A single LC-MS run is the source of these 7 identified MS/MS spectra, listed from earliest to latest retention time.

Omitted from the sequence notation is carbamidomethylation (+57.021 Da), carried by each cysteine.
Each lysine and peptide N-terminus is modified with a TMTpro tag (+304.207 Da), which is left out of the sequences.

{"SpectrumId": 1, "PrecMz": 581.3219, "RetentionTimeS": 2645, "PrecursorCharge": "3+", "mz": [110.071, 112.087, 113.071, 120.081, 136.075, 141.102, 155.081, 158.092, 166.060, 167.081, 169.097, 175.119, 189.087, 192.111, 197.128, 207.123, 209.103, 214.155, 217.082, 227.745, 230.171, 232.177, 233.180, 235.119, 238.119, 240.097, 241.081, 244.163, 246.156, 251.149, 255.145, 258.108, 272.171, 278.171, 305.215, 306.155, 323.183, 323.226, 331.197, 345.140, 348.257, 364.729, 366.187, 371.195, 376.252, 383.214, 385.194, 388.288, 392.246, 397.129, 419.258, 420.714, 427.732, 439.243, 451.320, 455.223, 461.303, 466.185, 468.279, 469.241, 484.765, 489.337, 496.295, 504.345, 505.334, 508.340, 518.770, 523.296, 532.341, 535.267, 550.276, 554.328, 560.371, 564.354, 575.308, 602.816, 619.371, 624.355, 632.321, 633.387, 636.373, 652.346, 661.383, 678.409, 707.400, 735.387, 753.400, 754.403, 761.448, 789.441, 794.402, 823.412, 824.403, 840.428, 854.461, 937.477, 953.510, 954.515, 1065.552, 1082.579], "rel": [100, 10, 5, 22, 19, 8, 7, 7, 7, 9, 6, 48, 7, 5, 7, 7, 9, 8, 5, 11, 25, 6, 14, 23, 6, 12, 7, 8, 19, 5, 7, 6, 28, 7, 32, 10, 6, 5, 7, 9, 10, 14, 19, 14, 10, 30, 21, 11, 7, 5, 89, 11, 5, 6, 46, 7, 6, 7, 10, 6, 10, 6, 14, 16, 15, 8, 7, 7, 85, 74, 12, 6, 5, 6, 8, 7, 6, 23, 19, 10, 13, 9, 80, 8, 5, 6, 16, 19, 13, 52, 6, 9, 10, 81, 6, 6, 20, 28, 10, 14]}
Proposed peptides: {"NLEQISEQIHAR": 0.99}
Mods: only the fixed ones
Precursor error: -0.3 ppm
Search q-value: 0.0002
Protein: SH3 domain-binding protein 5-like (SH3BP5L, Q7L8J4)
Explained peaks: y1 = 175.119 | y2 = 246.156 | y3 = 383.214 | y3 2+ = 192.111 | y4 = 496.295 | y5 = 624.355 | y6 = 753.400 | y7 = 840.428 | y7 2+ = 420.714 | y8 = 953.510 | b1 = 419.258 | b2 = 532.341 | b3 = 661.383 | b4 = 789.441 | y1-NH3 = 158.092 | y3-NH3 = 366.187 | y6-H2O = 735.387 | y7-NH3 = 823.412 | a2 = 504.345 | a3 = 633.387 | a4 = 761.448 | precursor-H2O 3+ = 575.308 | int SE-CO = 189.087 | int HA = 209.103 | int SE = 217.082 | int EQ-H2O = 240.097 | int IH = 251.149 | int EQ = 258.108 | int SEQ = 345.140 | imm. H = 110.071 | imm. R-NH3 = 112.087 | cleaved tag = 305.215

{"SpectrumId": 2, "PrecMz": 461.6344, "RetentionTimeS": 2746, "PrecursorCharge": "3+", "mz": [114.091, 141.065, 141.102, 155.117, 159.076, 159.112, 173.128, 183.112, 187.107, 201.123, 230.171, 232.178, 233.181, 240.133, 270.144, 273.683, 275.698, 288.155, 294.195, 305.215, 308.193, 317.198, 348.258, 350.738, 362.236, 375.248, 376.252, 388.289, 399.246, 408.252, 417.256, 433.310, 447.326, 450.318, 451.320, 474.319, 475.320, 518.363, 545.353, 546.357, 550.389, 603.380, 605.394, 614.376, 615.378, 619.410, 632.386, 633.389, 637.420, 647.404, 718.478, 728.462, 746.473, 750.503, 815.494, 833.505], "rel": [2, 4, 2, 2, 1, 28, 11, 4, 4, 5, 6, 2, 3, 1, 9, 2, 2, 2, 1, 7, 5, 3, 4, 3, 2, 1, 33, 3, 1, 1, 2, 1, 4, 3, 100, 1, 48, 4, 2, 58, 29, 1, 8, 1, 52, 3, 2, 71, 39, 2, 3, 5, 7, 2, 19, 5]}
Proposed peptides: {"AVASLSVK": 0.99}
Mods: only the fixed ones
Precursor error: +1.7 ppm
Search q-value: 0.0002
Protein: Nucleoprotein TPR (TPR, P12270)
Explained peaks: y1 = 451.320 | y2 = 550.389 | y2 2+ = 275.698 | y3 = 637.420 | y4 = 750.503 | b1 = 376.252 | b2 = 475.320 | b3 = 546.357 | b4 = 633.389 | b5 = 746.473 | b6 = 833.505 | y1-H2O = 433.310 | y3-H2O = 619.410 | b4-H2O = 615.378 | b5-H2O = 728.462 | b6-H2O = 815.494 | a1 = 348.258 | a2 = 447.326 | a3 = 518.363 | a4 = 605.394 | a5 = 718.478 | int AS-H2O = 141.065 | int AS = 159.076 | int SV-CO = 159.112 | int SL-CO = 173.128 | int SL-H2O = 183.112 | int SV = 187.107 | int SL = 201.123 | int SLS-H2O = 270.144 | int SLS = 288.155 | cleaved tag = 305.215

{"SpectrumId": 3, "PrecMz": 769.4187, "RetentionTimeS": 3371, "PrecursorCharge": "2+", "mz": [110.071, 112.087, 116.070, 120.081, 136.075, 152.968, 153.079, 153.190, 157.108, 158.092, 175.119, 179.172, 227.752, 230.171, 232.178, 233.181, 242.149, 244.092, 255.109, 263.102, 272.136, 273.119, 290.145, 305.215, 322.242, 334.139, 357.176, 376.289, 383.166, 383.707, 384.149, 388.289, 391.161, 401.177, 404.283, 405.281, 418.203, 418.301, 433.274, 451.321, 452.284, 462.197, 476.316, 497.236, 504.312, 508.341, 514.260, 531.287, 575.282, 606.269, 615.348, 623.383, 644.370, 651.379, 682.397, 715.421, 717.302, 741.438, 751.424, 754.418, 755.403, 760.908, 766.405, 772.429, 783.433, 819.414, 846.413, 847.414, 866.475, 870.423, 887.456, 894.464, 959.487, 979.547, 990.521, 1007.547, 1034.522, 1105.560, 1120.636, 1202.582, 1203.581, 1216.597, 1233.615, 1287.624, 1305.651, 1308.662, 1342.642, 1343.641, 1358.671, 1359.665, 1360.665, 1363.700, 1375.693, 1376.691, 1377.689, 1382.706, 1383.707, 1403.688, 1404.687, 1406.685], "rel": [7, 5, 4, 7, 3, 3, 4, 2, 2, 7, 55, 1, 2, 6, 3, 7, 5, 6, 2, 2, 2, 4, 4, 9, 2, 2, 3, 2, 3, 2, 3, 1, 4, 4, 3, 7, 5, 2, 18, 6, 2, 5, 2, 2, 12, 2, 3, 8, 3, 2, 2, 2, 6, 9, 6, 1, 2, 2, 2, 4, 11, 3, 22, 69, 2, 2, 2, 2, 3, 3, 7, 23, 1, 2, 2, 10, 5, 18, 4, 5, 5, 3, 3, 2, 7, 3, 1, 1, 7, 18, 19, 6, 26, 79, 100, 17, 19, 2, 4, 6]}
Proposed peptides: {"QAFDQILQDR": 0.99}
Mods: only the fixed ones
Precursor error: +0.5 ppm
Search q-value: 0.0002
Protein: Integrin alpha-2 (ITGA2, P17301)
Explained peaks: y1 = 175.119 | y2 = 290.145 | y3 = 418.203 | y4 = 531.287 | y5 = 644.370 | y6 = 772.429 | y7 = 887.456 | y8 = 1034.522 | y9 = 1105.560 | b1 = 433.274 | b2 = 504.312 | b3 = 651.379 | b4 = 766.405 | b5 = 894.464 | b6 = 1007.547 | b7 = 1120.636 | b9 = 1363.700 | y1-H2O = 157.108 | y1-NH3 = 158.092 | y2-H2O = 272.136 | y2-NH3 = 273.119 | y3-NH3 = 401.177 | y4-NH3 = 514.260 | y6-H2O = 754.418 | y6-NH3 = 755.403 | y7-NH3 = 870.423 | b6-NH3 = 990.521 | a1 = 405.281 | a2 = 476.316 | a3 = 623.383 | a6 = 979.547 | precursor-NH3 2+ = 760.908 | int QI = 242.149 | int DQ = 244.092 | int FD = 263.102 | int AFD = 334.139 | int DQI = 357.176 | int FDQ = 391.161 | int AFDQ = 462.197 | imm. R-NH3 = 112.087 | imm. F = 120.081 | cleaved tag = 305.215

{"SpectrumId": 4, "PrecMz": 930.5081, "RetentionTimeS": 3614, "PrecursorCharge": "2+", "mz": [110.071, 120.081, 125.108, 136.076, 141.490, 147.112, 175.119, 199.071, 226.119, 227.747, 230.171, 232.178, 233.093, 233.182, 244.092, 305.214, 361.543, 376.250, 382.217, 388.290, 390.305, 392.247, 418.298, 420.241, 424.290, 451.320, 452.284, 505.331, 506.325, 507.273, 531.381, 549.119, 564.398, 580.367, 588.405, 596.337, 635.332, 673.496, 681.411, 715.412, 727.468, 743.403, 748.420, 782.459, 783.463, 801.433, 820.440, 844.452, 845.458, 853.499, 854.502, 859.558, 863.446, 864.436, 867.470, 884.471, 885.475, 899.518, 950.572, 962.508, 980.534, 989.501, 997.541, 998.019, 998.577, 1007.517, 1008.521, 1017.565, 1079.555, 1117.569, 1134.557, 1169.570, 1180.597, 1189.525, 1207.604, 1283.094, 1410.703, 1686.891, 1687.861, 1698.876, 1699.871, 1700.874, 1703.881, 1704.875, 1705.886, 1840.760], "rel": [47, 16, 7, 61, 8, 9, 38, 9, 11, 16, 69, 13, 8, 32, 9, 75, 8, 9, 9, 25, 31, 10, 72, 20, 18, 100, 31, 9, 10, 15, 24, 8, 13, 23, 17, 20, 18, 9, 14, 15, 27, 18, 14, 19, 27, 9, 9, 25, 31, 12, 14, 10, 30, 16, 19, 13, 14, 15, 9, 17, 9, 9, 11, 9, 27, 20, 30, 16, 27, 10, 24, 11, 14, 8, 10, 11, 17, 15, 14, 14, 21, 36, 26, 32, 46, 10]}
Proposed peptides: {"FGSFTYATTEK": 0.99}
Mods: only the fixed ones
Precursor error: +2.9 ppm
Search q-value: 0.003
Protein: Anaphase-promoting complex subunit 4 (ANAPC4, Q9UJX5)
Explained peaks: y1 = 451.320 | y2 = 580.367 | y3 = 681.411 | y4 = 782.459 | y5 = 853.499 | b1 = 452.284 | b3 = 596.337 | b4 = 743.403 | b5 = 844.452 | b6 = 1007.517 | b6-H2O = 989.501 | a1 = 424.290 | a4 = 715.412 | imm. F = 120.081 | imm. Y = 136.076 | cleaved tag = 305.214

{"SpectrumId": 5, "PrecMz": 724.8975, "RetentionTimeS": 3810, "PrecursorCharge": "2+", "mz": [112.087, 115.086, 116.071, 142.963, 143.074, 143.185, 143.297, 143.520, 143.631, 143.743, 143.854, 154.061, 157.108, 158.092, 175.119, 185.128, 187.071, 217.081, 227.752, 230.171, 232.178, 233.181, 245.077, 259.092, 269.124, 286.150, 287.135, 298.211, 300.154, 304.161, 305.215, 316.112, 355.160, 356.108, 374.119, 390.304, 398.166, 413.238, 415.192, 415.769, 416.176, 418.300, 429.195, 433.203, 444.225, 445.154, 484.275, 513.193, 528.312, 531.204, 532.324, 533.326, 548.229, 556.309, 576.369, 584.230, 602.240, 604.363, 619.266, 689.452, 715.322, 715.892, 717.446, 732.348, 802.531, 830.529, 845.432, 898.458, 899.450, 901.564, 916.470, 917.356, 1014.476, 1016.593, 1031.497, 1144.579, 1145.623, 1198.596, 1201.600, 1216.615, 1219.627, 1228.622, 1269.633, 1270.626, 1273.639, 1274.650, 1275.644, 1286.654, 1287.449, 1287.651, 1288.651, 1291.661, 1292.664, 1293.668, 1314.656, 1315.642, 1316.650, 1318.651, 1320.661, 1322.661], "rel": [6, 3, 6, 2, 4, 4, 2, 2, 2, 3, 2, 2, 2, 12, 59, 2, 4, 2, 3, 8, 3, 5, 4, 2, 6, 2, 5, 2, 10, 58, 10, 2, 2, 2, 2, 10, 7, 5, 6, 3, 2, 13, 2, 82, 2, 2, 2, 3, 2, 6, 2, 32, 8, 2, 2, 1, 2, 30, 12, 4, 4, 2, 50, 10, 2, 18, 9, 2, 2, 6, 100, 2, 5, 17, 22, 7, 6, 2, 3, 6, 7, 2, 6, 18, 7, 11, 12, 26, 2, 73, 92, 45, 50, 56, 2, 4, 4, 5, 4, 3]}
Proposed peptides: {"LDALLADEER": 0.99}
Mods: only the fixed ones
Precursor error: -2.7 ppm
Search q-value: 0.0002
Protein: Tumor necrosis factor receptor type 1-associated DEATH domain protein (TRADD, Q15628)
Explained peaks: y1 = 175.119 | y2 = 304.161 | y3 = 433.203 | y4 = 548.229 | y5 = 619.266 | y6 = 732.348 | y7 = 845.432 | y8 = 916.470 | y9 = 1031.497 | b1 = 418.300 | b2 = 533.326 | b3 = 604.363 | b4 = 717.446 | b5 = 830.529 | b6 = 901.564 | b7 = 1016.593 | y1-H2O = 157.108 | y1-NH3 = 158.092 | y2-H2O = 286.150 | y2-NH3 = 287.135 | y3-H2O = 415.192 | y3-NH3 = 416.176 | y4-NH3 = 531.204 | y5-NH3 = 602.240 | y6-NH3 = 715.322 | y8-H2O = 898.458 | y8-NH3 = 899.450 | y9-NH3 = 1014.476 | a1 = 390.304 | a3 = 576.369 | a4 = 689.452 | a5 = 802.531 | precursor-H2O 2+ = 715.892 | int AL = 185.128 | int DA = 187.071 | int DE-CO = 217.081 | int DE = 245.077 | int EE = 259.092 | int ALL = 298.211 | int DAL = 300.154 | int ADE = 316.112 | int DEE-H2O = 356.108 | int DEE = 374.119 | int DALL = 413.238 | int LADE = 429.195 | int ADEE = 445.154 | imm. R-NH3 = 112.087 | cleaved tag = 305.215

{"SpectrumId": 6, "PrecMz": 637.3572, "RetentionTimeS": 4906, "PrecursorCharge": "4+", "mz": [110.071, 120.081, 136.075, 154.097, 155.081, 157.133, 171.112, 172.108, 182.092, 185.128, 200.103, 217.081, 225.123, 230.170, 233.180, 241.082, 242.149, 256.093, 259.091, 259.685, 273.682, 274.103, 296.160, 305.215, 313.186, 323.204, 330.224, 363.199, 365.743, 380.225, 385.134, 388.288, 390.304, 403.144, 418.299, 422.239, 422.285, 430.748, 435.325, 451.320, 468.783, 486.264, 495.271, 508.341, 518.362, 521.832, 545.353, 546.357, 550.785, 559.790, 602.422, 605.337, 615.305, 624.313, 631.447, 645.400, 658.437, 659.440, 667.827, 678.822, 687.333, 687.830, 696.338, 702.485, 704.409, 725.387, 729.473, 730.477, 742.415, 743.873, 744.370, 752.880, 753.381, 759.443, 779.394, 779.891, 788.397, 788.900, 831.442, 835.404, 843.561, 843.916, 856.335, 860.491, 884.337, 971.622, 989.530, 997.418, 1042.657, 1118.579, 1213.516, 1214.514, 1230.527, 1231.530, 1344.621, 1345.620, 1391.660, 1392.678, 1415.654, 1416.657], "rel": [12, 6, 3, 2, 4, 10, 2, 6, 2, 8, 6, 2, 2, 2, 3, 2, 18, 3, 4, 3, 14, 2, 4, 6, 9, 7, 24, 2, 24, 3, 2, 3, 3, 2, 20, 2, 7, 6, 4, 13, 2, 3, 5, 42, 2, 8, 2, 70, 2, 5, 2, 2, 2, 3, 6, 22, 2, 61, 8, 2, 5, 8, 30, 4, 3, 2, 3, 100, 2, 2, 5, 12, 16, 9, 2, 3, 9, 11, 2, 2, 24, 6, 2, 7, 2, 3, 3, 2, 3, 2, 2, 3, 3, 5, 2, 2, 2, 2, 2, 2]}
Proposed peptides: {"LQLALQALGSEEETNHGK": 0.99}
Mods: only the fixed ones
Precursor error: -0.0 ppm
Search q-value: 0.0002
Protein: Liprin-beta-1 (PPFIBP1, Q86W92)
Explained peaks: y1 = 451.320 | y2 = 508.341 | y3 = 645.400 | y3 2+ = 323.204 | y4 = 759.443 | y4 2+ = 380.225 | y5 = 860.491 | y5 2+ = 430.748 | y6 = 989.530 | y6 2+ = 495.271 | y7 = 1118.579 | y7 2+ = 559.790 | y8 2+ = 624.313 | y9 2+ = 667.827 | y10 = 1391.660 | y10 2+ = 696.338 | y11 2+ = 752.880 | y12 2+ = 788.397 | b1 = 418.299 | b2 = 546.357 | b3 = 659.440 | b4 = 730.477 | b5 = 843.561 | b6 = 971.622 | b7 = 1042.657 | y4-NH3 = 742.415 | y5-NH3 2+ = 422.239 | y6-H2O 2+ = 486.264 | y7-H2O 2+ = 550.785 | y8-H2O 2+ = 615.305 | y10-H2O 2+ = 687.333 | y10-NH3 2+ = 687.830 | y11-H2O 2+ = 743.873 | y11-NH3 2+ = 744.370 | y12-H2O 2+ = 779.394 | y12-NH3 2+ = 779.891 | y13-NH3 2+ = 843.916 | a1 = 390.304 | a2 = 518.362 | a3 = 631.447 | a4 = 702.485 | int LA-CO = 157.133 | int LG = 171.112 | int QA-CO = 172.108 | int LA = 185.128 | int QA = 200.103 | int SE = 217.081 | int EE-H2O = 241.082 | int QL = 242.149 | int GSE-H2O = 256.093 | int EE = 259.091 | int GSE = 274.103 | int QLA = 313.186 | int GSEE = 403.144 | imm. H = 110.071 | cleaved tag = 305.215 | y11 2+ isotope = 753.381 | y12 2+ isotope = 788.900

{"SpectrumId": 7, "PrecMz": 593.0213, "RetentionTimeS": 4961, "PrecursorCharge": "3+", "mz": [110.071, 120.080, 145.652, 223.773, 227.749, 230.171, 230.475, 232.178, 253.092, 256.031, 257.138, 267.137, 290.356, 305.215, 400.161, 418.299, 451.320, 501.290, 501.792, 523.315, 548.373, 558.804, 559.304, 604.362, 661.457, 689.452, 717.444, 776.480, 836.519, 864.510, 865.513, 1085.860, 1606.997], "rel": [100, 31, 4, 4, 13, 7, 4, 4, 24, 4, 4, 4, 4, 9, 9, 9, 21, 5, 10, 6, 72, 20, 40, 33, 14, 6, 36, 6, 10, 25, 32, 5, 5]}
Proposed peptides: {"LGELFHDLPK": 0.99}
Mods: only the fixed ones
Precursor error: -0.6 ppm
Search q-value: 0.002
Protein: Solute carrier family 26 member 6 (SLC26A6, Q9BXS9)
Explained peaks: y1 = 451.320 | y2 = 548.373 | y3 = 661.457 | y4 = 776.480 | b1 = 418.299 | b3 = 604.362 | b4 = 717.444 | b5 = 864.510 | b6 2+ = 501.290 | b7 2+ = 558.804 | a4 = 689.452 | a5 = 836.519 | int HD = 253.092 | int FHD = 400.161 | imm. H = 110.071 | imm. F = 120.080 | cleaved tag = 305.215

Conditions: Sample from Homo sapiens. The study extends TMTpro isobaric tagging to a 35-plex set by adding deuterium-containing reporter variants, normalising non-deuterated and deuterated channels as separate sub-plexes joined by a bridge channel. The approach was applied to compare protein expression between human cell lines and to a cysteine chemoproteomics experiment for compounds binding Pin1 cysteine-113. Experimental condition: material: cells. The protease here was trypsin. MS/MS fragmentation: HCD.